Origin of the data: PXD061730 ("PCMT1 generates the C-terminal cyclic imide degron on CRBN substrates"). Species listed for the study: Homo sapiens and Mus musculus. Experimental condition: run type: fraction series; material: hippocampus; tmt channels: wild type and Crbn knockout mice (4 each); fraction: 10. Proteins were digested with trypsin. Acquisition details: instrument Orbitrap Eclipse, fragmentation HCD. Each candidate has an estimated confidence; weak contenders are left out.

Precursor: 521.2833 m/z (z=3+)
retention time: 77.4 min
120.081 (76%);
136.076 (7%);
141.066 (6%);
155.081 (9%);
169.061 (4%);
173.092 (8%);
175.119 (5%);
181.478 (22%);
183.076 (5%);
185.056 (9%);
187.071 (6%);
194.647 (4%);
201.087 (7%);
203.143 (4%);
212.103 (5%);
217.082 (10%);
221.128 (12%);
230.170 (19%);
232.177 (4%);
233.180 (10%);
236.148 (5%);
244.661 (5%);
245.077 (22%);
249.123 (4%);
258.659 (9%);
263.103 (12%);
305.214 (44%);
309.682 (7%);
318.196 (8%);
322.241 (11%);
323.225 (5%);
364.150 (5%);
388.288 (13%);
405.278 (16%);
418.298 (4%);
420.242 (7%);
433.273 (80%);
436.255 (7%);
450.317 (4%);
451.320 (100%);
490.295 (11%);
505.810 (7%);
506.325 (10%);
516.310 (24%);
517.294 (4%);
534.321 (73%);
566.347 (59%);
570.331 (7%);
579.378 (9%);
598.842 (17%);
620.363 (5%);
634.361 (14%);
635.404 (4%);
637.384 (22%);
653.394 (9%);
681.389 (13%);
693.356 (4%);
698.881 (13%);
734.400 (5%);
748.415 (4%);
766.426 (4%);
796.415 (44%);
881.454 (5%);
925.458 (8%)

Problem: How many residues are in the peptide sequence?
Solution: 8 amino acid residues.

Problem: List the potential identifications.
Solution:
1. (tmtpro)-QTFDEADK(tmtpro)	0.99

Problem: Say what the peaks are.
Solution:
  451.320 y1 +K(tmtpro)
  566.347 y2 +D
  637.384 y3 +A
  766.426 y4 +E
  881.454 y5 +D
  433.273 b1 +(tmtpro)-Q
  534.321 b2 +T
  681.389 b3 +F
  796.415 b4 +D
  925.458 b5 +E
  620.363 y3-NH3
  748.415 y4-H2O
  516.310 b2-H2O
  517.294 b2-NH3
  405.278 a1
  506.325 a2
  653.394 a3
  173.092 internal-EA-CO
  183.076 internal-EA-H2O
  187.071 internal-AD
  201.087 internal-EA
  217.082 internal-DE-CO
  221.128 internal-TF-CO
  245.077 internal-DE
  249.123 internal-TF
  263.103 internal-FD
  364.150 internal-TFD
  120.081 Imm-F
  305.214 tag ion

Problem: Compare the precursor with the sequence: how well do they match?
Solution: The mass error is 0.0 ppm, as the calculated m/z is 521.2833.

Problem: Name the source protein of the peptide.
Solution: 1-phosphatidylinositol 4,5-bisphosphate phosphodiesterase eta-2 (PLCH2, O75038, Homo sapiens), residues 176 to 183 (not unique: other genes encoding it, 1).

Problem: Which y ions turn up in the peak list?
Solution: y1, y2, y3, y4 and y5.